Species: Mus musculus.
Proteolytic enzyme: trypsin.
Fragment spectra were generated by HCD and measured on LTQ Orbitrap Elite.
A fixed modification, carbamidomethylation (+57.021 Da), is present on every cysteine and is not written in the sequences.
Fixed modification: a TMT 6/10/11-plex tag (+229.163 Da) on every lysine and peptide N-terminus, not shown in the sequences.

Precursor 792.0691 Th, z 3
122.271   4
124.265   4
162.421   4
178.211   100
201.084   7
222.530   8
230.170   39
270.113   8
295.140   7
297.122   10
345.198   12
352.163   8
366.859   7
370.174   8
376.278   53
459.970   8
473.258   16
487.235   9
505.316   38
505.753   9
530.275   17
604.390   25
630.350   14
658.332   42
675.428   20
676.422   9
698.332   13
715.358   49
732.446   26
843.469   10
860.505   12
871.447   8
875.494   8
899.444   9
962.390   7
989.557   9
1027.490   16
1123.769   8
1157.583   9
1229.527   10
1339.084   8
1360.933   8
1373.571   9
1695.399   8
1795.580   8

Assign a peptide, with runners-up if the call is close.
DQGQGPSQESAAEQGAVEK
Posterior probability: 99%

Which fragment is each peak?
230.170 → cleaved tag
345.198 → b1
370.174 → int QGPS
376.278 → y1
473.258 → b2
505.316 → y2
530.275 → b3
604.390 → y3
658.332 → b4
675.428 → y4
698.332 → b5-NH3
715.358 → b5
732.446 → y5
843.469 → y6-NH3
860.505 → y6
871.447 → a7
899.444 → b7
989.557 → y7
1027.490 → b8

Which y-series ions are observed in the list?
y1, y2, y3, y4, y5, y6 and y7.